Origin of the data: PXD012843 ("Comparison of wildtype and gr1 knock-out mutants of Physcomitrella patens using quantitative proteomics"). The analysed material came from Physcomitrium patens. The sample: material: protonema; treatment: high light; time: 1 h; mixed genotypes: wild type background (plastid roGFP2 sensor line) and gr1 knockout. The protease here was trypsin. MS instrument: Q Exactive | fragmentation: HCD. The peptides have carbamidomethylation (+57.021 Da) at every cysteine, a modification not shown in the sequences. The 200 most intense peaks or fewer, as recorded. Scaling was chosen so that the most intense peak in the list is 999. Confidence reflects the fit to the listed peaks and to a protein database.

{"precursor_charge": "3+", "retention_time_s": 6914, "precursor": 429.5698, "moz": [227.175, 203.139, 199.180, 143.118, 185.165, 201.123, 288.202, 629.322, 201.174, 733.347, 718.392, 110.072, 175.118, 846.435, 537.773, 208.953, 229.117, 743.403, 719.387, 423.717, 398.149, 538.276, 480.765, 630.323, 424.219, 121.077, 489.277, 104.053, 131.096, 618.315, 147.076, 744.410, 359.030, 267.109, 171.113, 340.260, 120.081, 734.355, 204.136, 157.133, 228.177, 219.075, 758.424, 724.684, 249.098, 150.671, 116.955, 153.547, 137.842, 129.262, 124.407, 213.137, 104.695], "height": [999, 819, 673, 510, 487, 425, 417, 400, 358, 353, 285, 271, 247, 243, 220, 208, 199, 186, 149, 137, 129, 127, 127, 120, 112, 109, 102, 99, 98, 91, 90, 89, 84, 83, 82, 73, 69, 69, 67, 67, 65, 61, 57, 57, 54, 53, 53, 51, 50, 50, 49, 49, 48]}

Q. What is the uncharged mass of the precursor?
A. Applying (m/z − 1.00728) × 3 yields 1285.688 Da.

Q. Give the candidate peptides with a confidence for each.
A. LVDLLDEAKDR
Confidence: high

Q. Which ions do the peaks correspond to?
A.
y1: 175.118
a2: 185.165
y7++: 423.717
y7++ iso1: 424.219
y4: 489.277
y9++: 537.773
y9++ iso1: 538.276
y5: 618.315
y6: 733.347
y6 iso1: 734.355
y7: 846.435

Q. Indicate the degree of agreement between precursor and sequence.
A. Calculation gives m/z 429.5699, hence an error of -0.2 ppm.

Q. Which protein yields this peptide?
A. arginine--tRNA ligase (LOC112288833, A0A2K1JSZ7), residues 505 to 515.

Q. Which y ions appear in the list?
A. y1, y4, y5, y6, y7 and y9.

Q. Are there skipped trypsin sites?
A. The number of missed sites is 1: after K9.